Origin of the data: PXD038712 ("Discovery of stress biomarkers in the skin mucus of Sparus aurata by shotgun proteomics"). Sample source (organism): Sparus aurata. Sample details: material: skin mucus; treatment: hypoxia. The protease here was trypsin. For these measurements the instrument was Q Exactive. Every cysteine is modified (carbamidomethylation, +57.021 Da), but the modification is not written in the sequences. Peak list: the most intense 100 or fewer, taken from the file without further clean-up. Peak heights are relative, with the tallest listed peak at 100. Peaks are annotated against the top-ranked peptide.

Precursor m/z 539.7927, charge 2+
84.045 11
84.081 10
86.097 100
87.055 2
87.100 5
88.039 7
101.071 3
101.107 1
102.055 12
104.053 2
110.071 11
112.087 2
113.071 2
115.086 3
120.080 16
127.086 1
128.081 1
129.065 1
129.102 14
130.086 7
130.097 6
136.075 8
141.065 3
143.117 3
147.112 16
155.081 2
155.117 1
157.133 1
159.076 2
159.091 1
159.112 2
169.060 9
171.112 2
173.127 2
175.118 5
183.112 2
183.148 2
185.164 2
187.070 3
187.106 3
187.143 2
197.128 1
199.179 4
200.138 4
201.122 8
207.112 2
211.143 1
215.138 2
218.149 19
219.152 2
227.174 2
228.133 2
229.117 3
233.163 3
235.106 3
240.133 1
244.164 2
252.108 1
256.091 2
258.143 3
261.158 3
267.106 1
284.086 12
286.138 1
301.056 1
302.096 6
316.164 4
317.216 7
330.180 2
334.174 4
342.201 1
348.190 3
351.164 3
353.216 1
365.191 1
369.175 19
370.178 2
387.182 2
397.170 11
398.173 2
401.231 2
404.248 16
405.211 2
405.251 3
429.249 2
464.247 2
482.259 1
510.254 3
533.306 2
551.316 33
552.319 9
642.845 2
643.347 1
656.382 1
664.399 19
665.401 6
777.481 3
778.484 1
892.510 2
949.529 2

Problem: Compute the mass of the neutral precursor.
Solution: Subtract 1.00728 from the m/z and multiply the result by 2: 1077.571 Da.

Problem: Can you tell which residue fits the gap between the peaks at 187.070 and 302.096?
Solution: With a residue mass of 115.027, aspartate (D) matches the gap of 115.026.

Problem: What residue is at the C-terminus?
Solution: K, that is, lysine.

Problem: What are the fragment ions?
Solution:
  147.11 y(1)+
  218.15 y(2)+
  317.22 y(3)+
  404.25 y(4)+
  551.32 y(5)+
  664.40 y(6)+
  777.48 y(7)+
  892.51 y(8)+
  949.53 y(9)+
  187.07 b(2)+
  302.10 b(3)+
  129.10 y(1)-H2O+
  130.09 y(1)-NH3+
  200.14 y(2)-H2O+
  201.12 y(2)-NH3+
  533.31 y(5)-H2O+
  169.06 b(2)-H2O+
  284.09 b(3)-H2O+
  397.17 b(4)-H2O+
  510.25 b(5)-H2O+
  102.06 a(1)+
  159.08 a(2)+
  143.12 internal VA-CO
  159.11 internal SV-CO
  171.11 internal VA
  187.11 internal SV
  199.18 internal LL-CO
  207.11 internal FS-CO
  227.17 internal LL
  229.12 internal DL
  233.16 internal LF-CO
  235.11 internal FS
  240.13 internal SVA-H2O
  258.14 internal SVA
  261.16 internal LF
  286.14 internal GDL
  316.16 internal FSV-H2O
  330.18 internal LFS-H2O
  334.17 internal FSV
  342.20 internal DLL
  348.19 internal LFS
  405.21 internal FSVA
  84.05 immonium E-H2O
  84.08 immonium K-NH3
  86.10 immonium L/I
  88.04 immonium D
  101.11 immonium K
  120.08 immonium F
  87.10 immonium L/I isotope
  219.15 y(2)+ isotope
  398.17 b(4)-H2O+ isotope
  405.25 y(4)+ isotope
  552.32 y(5)+ isotope
  665.40 y(6)+ isotope
  778.48 y(7)+ isotope

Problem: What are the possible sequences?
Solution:
- EGDLLFSVAK 0.99